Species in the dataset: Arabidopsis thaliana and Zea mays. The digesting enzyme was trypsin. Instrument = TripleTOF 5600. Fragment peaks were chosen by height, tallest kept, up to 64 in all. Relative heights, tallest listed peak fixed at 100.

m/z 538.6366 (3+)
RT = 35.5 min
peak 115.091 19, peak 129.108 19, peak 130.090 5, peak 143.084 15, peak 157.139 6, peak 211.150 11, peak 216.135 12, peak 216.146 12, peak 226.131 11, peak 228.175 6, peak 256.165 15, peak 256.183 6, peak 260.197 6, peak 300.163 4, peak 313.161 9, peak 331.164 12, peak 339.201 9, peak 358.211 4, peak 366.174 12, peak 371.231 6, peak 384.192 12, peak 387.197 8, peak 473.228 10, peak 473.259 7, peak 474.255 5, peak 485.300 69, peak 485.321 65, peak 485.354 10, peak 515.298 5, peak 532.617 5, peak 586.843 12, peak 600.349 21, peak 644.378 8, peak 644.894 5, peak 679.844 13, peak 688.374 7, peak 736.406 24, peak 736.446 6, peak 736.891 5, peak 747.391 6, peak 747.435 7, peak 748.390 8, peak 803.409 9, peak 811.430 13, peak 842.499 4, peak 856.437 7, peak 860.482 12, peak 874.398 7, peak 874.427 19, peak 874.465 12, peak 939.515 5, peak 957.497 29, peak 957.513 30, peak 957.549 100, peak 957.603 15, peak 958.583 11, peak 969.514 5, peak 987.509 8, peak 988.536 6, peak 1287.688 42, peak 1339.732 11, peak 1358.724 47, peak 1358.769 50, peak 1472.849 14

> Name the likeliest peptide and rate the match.
AAIADSKPLFDPQLK
ID confidence: 0.99

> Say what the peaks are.
260.197 = y2; 485.300 = y4; 600.349 = y5; 747.391 = y6; 860.482 = y7; 957.549 = y8; 586.843 = y10^2+; 1287.688 = y11; 1358.724 = y12; 679.844 = y12^2+; 736.406 = y13^2+; 143.084 = b2; 256.165 = b3; 130.090 = y1-NH3; 371.231 = y3-NH3; 842.499 = y7-H2O; 939.515 = y8-H2O; 115.091 = a2; 228.175 = a3; 532.617 = precursor-H2O^3+; 216.135 = int(SK); 331.164 = int(DSK); 339.201 = int(PQL); 358.211 = int(PLF)

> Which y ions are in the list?
y2, y4, y5, y6, y7, y8, y10, y11, y12 and y13.

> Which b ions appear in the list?
b2 and b3.